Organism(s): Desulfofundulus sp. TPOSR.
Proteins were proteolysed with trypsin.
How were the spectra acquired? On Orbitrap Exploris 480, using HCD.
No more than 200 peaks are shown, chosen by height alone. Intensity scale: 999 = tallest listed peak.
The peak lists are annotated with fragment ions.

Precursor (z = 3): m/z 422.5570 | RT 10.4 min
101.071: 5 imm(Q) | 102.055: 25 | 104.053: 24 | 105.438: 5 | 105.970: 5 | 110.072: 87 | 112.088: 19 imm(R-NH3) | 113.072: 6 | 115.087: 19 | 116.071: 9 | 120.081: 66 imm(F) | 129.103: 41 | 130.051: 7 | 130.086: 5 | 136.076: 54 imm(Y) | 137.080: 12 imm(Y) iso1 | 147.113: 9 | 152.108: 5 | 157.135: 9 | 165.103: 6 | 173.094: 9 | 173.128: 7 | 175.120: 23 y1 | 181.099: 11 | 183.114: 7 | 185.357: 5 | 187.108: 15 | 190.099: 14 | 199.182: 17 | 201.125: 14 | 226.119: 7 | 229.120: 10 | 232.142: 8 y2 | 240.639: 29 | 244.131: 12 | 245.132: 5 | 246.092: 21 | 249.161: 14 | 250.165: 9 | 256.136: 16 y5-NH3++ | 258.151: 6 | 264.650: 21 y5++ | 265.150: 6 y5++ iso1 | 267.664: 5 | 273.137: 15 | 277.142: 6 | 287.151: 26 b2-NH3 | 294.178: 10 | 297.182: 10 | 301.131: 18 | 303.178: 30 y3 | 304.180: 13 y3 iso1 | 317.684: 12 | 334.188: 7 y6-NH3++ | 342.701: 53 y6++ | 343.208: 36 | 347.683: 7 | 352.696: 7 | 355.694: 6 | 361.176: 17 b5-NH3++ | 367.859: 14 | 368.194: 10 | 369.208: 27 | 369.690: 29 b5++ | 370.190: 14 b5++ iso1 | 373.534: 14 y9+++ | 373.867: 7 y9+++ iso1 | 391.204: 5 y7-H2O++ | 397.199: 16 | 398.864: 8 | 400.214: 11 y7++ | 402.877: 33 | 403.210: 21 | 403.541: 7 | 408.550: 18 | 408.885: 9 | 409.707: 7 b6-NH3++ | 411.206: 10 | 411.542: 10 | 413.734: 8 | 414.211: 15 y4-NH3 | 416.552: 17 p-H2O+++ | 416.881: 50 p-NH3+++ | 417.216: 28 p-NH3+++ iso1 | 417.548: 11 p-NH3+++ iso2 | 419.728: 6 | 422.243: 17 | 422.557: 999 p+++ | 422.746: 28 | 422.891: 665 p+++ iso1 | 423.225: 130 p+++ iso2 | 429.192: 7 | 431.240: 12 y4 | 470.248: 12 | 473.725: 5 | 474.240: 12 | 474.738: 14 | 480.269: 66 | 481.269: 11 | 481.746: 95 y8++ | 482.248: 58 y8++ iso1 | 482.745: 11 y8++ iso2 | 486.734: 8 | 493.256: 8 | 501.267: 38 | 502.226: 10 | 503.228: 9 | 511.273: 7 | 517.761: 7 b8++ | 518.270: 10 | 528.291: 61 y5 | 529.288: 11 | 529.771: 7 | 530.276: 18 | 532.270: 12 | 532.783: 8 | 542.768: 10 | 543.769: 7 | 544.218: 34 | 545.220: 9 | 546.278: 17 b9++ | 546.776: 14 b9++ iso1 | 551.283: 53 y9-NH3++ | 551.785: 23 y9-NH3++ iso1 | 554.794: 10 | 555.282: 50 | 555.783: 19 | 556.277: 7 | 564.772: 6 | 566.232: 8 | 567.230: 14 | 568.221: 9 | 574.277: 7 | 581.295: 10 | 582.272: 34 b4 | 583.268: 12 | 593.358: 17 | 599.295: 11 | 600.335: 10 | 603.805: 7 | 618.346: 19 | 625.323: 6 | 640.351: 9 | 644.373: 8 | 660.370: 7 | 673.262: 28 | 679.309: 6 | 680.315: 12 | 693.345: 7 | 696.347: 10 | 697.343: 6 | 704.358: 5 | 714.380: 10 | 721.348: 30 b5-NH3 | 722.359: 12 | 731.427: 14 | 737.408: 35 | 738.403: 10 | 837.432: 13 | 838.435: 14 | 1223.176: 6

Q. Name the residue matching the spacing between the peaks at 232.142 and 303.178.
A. For a gap of 71.036, the match is alanine (A), with residue mass 71.037.

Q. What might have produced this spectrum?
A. FRYDRPQAGR [0.99]